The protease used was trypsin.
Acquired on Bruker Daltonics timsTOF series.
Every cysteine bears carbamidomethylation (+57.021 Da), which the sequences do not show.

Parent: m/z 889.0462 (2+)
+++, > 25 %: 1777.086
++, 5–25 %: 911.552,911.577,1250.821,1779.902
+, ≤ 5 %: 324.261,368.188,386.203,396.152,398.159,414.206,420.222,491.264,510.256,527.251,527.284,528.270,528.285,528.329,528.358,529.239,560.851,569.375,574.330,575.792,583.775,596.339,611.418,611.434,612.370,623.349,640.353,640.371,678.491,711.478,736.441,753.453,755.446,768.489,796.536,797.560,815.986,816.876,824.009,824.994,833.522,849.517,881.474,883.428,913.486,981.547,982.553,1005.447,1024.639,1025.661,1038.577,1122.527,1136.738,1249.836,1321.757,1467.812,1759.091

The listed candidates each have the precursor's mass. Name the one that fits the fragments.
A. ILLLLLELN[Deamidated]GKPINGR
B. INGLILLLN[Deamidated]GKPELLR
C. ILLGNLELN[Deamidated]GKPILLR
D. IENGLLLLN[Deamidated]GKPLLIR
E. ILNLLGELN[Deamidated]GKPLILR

D, sequence IENGLLLLN[Deamidated]GKPLLIR. The counts of b and y ions that match are 0 for A, 0 for B, 7 for C, 12 for D and 7 for E.

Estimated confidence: firm
Fragment annotation: 386.203 is a4; 414.206 is b4; 510.256 is b5-NH3; 527.284 is b5; 560.851 is y10-NH3²⁺; 569.375 is y10²⁺; 611.418 is y5; 612.370 is a6; 623.349 is b6-NH3; 640.371 is b6; 736.441 is b14-H2O²⁺; 753.453 is b7; 796.536 is y7; 824.009 is y15-NH3²⁺; 849.517 is b8-NH3; 911.577 is y8; 981.547 is b9; 1024.639 is y9; 1038.577 is b10; 1250.821 is y11